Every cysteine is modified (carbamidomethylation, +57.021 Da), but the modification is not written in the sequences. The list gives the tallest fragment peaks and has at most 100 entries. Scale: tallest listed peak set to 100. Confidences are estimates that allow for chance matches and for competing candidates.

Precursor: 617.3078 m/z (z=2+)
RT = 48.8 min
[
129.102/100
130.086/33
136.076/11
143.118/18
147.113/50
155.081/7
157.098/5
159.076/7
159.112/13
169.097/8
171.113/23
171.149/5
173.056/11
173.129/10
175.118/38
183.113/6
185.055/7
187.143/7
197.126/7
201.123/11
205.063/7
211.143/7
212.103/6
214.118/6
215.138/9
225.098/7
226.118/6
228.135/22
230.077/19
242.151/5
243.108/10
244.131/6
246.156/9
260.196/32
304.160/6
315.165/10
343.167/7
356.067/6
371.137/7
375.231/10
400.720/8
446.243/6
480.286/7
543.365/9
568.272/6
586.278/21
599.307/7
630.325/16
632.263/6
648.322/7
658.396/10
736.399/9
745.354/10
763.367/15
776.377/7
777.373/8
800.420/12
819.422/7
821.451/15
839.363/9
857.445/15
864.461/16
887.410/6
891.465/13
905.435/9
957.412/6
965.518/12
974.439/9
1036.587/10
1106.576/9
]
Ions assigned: 147.113 y1; 260.196 y2; 763.367 y6; 891.465 y7; 173.056 b2; 230.077 b3; 343.167 b4; 586.278 b6; 974.439 b9; 129.102 y1-H2O; 130.086 y1-NH3; 630.325 y5-H2O; 745.354 y6-H2O; 568.272 b6-H2O; 957.412 b9-NH3; 315.165 a4; 228.135 int(GGI)
Top candidate: DGGIKDW[Oxidation]ADLK
Est. probability: 70%
Also possible: none found

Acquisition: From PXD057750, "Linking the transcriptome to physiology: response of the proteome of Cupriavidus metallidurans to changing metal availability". Species of origin: Cupriavidus metallidurans CH34. Conditions of this sample: medium: Tris-buffered mineral salt medium with sodium gluconate. The peptides come from proteins digested with trypsin. Acquired on Orbitrap Exploris 480 with HCD.